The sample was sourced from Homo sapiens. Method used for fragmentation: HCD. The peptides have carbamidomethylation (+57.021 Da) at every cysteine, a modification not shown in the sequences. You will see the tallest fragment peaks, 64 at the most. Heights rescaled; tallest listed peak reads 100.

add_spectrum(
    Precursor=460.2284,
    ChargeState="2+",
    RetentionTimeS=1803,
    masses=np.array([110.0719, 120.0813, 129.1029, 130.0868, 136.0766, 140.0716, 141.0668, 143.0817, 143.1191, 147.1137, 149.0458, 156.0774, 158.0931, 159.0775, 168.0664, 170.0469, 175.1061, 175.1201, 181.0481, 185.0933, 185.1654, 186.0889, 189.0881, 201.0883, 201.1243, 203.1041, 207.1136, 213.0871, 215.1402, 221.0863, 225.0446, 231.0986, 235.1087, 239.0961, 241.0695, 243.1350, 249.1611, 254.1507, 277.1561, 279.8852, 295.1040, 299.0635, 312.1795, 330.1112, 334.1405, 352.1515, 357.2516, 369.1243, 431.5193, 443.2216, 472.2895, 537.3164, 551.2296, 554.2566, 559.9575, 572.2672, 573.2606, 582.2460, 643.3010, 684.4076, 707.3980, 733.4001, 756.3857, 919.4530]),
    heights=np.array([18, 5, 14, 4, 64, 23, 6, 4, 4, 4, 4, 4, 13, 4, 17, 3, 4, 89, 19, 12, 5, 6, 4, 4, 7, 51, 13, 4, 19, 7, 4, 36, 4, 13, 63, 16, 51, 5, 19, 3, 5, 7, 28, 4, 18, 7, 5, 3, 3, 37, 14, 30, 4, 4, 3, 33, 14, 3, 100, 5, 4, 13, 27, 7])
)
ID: YLAEMHR, probability 99%
Mods: none
Molecular formula: C40H62N12O11S
Share of listed intensity explained: 48%
Backbone bonds with an ion: 6 of 6
Observed mass: 918.442 Da
Fragment ions:
* 110.07 = H immonium
* 136.08 = Y immonium
* 158.09 = y1-NH3
* 175.12 = y1
* 201.09 = internal AE
* 249.16 = a2
* 277.16 = b2
* 312.18 = y2
* 443.22 = y3
* 554.26 = y4-H2O
* 572.27 = y4
* 643.30 = y5
* 756.39 = y6
* 919.45 = prec